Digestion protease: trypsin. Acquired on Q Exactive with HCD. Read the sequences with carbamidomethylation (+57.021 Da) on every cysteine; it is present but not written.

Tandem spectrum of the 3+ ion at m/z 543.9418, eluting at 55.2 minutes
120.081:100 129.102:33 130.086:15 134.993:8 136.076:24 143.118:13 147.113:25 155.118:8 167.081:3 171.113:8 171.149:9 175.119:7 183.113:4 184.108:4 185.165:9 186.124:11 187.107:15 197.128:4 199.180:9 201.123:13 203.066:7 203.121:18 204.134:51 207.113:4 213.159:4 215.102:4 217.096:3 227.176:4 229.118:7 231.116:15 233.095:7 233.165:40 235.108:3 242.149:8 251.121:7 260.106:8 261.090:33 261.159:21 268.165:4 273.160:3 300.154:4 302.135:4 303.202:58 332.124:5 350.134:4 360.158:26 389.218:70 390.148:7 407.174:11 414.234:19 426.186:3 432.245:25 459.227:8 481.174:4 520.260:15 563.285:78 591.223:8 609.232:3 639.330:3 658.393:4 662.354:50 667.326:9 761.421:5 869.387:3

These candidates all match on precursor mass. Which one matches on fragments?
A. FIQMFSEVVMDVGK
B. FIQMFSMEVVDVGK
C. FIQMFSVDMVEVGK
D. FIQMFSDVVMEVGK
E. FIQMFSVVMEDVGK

D
How many b and y ions does each candidate match? 7 for A, 7 for B, 9 for C, 12 for D and 7 for E.

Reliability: secure
Interpreted peaks: 120.081 is imm F; 129.102 is y1-H2O; 130.086 is y1-NH3; 147.113 is y1; 186.124 is y2-H2O; 187.107 is y2-NH3; 201.123 is int(EV-CO); 203.066 is int(SD); 203.121 is int(VM-CO); 204.134 is y2; 207.113 is int(FS-CO); 215.102 is int(DV); 217.096 is int(FS-H2O); 229.118 is int(EV); 231.116 is int(VM); 233.095 is int(ME-CO); 233.165 is a2; 235.108 is int(FS); 242.149 is int(IQ); 260.106 is int(QM); 261.090 is int(ME); 261.159 is b2; 302.135 is int(SDV); 303.202 is y3; 332.124 is int(FSD-H2O); 350.134 is int(FSD); 360.158 is int(VME); 389.218 is b3; 407.174 is int(QMF); 414.234 is y4-H2O; 432.245 is y4; 459.227 is int(VVME); 481.174 is int(MFSD); 520.260 is b4; 563.285 is y5; 639.330 is a5; 662.354 is y6; 667.326 is b5; 761.421 is y7; 869.387 is b7